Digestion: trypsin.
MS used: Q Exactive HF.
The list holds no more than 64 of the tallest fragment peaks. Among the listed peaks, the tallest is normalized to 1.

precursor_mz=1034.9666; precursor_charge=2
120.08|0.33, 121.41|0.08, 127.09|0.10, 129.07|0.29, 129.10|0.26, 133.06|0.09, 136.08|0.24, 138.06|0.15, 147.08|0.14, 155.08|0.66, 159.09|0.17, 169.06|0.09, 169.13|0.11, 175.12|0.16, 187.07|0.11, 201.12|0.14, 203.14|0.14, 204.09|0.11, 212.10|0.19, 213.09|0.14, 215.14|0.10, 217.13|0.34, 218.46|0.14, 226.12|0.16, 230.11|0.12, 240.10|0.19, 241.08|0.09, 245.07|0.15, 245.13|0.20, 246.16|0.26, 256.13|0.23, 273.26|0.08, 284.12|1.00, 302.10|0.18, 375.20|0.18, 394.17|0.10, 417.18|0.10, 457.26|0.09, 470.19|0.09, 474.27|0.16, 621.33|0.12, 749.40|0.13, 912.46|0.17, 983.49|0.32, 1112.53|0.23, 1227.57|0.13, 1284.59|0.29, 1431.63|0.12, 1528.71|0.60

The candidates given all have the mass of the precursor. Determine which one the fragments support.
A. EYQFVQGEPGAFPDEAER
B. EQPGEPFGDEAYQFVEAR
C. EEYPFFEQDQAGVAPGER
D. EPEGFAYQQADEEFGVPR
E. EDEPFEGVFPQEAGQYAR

EQPGEPFGDEAYQFVEAR, option B. The matched b and y ions number 2 for A, 13 for B, 1 for C, 1 for D and 3 for E.

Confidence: 99%
Peak labels: imm. F (120.08) | int. PG-CO (127.09) | imm. Y (136.08) | int. PG (155.08) | int. GE-H2O (169.06) | y1 (175.12) | int. GE (187.07) | int. PF-CO (217.13) | int. QP (226.12) | a2 (230.11) | b2-H2O (240.10) | b2-NH3 (241.08) | int. DE (245.07) | int. PF (245.13) | y2 (246.16) | int. PGE (284.12) | int. GDE (302.10) | y3 (375.20) | b4-H2O (394.17) | y4 (474.27) | y5 (621.33) | y6 (749.40) | y7 (912.46) | y8 (983.49) | y9 (1112.53) | y10 (1227.57) | y11 (1284.59) | y12 (1431.63) | y13 (1528.71)